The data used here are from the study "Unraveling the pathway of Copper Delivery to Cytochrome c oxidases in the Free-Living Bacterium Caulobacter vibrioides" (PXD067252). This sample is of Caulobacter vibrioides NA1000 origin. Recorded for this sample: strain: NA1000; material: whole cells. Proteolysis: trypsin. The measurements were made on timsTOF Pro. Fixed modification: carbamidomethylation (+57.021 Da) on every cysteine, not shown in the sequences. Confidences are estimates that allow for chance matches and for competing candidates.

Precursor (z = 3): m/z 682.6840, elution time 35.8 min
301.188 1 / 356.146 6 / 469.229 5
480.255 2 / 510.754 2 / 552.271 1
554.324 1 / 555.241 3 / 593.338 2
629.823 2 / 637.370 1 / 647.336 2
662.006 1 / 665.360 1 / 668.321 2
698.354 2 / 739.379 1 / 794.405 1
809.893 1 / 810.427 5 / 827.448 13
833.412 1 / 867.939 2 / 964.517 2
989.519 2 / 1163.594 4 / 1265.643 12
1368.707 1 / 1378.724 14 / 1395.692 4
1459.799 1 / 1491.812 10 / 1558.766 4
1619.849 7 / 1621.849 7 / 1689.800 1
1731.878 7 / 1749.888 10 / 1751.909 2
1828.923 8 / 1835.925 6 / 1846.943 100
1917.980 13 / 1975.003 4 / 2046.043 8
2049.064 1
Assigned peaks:
m/z 356.146: PEE internal
m/z 469.229: PEEI internal
m/z 480.255: y4
m/z 555.241: b6
m/z 593.338: y5
m/z 668.321: b7
m/z 810.427: y7-NH3
m/z 827.448: y7
m/z 964.517: y8
m/z 1265.643: y11
m/z 1378.724: y12
m/z 1491.812: y13
m/z 1731.878: y15-H2O
m/z 1749.888: y15
m/z 1828.923: y16-H2O
m/z 1846.943: y16
m/z 1917.980: y17
m/z 1975.003: y18
m/z 2046.043: precursor
Likeliest peptide: AGAPEEILTEAHPHIGTFR
Confidence: 0.99
Runners-up: none close
Calculated monoisotopic mass: 2045.0330 Da | Intensity explained: 79% | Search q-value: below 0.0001 | From protein: FAD-dependent dehydrogenase (CCNA_01490, A0A0H3C7H0) | Residues: 190-208 | Taxon: Caulobacter vibrioides | Residues whose order the peaks leave open: T9-A11, P13-H14, G16-R19